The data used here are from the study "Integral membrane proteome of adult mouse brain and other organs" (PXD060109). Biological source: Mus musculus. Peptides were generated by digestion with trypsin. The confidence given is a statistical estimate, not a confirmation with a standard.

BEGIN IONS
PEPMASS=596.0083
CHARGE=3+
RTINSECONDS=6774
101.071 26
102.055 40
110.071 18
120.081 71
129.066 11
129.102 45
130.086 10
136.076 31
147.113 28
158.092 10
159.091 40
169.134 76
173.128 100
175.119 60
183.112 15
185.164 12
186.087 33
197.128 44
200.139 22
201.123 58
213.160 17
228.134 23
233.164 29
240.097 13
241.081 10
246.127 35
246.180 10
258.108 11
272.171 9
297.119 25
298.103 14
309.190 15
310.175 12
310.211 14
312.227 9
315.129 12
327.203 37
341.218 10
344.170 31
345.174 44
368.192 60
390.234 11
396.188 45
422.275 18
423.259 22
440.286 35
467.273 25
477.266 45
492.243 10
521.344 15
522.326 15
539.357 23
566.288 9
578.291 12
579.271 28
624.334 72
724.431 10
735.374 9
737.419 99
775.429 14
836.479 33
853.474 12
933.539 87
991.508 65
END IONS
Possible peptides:
#1 QVVLVGQEPVLFSGSVK - near certain
PTMs: none
Chemical formula: C82H136N20O24
Monoisotopic mass: 1785.0036 Da
Precursor error: -0.3 ppm
Bonds covered: 13 of 16
Taxon: Mus musculus
Measured neutral mass: 1785.003 Da
Residues whose order the peaks leave open: Q1-V2, G6-Q7, G14-S15
Interpreted peaks: 101.071 -> a1, 102.055 -> Imm-E, 120.081 -> Imm-F, 129.102 -> y1-H2O, 130.086 -> y1-NH3, 147.113 -> y1, 158.092 -> int. GQ-CO, 169.134 -> int. PV-CO, 185.164 -> int. VL-CO, 186.087 -> int. GQ, 197.128 -> int. PV, 200.139 -> a2, 213.160 -> int. VL, 228.134 -> b2, 240.097 -> int. QE-H2O, 246.180 -> y2, 258.108 -> int. QE, 297.119 -> int. GQE-H2O, 309.190 -> b3-H2O, 310.175 -> b3-NH3, 310.211 -> int. PVL, 312.227 -> int. VVL, 315.129 -> int. GQE, 327.203 -> b3, 390.234 -> y4, 422.275 -> b4-H2O, 423.259 -> b4-NH3, 440.286 -> b4, 467.273 -> y9(2+), 477.266 -> y5, 521.344 -> b5-H2O, 522.326 -> b5-NH3, 539.357 -> b5, 624.334 -> y6, 724.431 -> b7, 737.419 -> y7, 836.479 -> y8, 853.474 -> b8, 933.539 -> y9